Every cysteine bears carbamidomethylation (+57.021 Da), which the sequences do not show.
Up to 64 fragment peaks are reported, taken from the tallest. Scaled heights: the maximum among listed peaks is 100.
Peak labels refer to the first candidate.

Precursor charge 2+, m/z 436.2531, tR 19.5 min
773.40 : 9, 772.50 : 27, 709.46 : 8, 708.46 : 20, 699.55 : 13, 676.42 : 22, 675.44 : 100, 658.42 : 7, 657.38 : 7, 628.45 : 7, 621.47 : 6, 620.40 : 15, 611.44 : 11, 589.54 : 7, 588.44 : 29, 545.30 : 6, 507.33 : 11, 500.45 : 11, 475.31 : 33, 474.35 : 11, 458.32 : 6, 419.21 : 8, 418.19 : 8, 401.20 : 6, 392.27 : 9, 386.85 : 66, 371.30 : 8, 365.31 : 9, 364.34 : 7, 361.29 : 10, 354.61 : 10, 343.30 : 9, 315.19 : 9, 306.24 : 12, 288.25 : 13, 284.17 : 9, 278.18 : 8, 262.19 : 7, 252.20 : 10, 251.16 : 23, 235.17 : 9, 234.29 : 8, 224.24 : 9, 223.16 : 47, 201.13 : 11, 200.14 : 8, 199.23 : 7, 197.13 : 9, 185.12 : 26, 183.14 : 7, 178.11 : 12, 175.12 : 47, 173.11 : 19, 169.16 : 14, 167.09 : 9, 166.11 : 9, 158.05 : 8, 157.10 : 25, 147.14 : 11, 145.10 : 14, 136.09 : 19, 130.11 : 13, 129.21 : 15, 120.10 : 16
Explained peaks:
175.12	y_1
262.19	y_2
361.29	y_3
475.31	y_4
588.44	y_5
675.44	y_6
772.50	y_7
386.85	y_7++
197.13	b_2
284.17	b_3
343.30	y_3-H2O
458.32	y_4-NH3
657.38	y_6-H2O
658.42	y_6-NH3
169.16	a_2
589.54	y_5 isotope
676.42	y_6 isotope
773.40	y_7 isotope
Candidates, best first:
- VPSINVSR	99%
Mods: none
Formula: C37H66N12O12
Calculated mass: 870.4923 Da
Precursor mass error: -0.8 ppm
Intensity explained: 43%
Backbone bonds with an ion: 7 of 7
Protein match: Pyruvate kinase (pykA, P57404)
Neutral mass: 870.492 Da
Residues the ladder does not order: none

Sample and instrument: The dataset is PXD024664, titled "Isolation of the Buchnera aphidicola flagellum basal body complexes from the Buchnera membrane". The sample originates from Buchnera aphidicola str. APS (Acyrthosiphon pisum). Experimental condition: strain: APS (symbiont of Acyrthosiphon pisum); material: Buchnera cells isolated from pea aphids; host: Acyrthosiphon pisum line LSR1, 4th instar. Enzyme: trypsin. Mass spectrometer used: Orbitrap Fusion. MS2 resolution: low (0.5 m/z tolerance).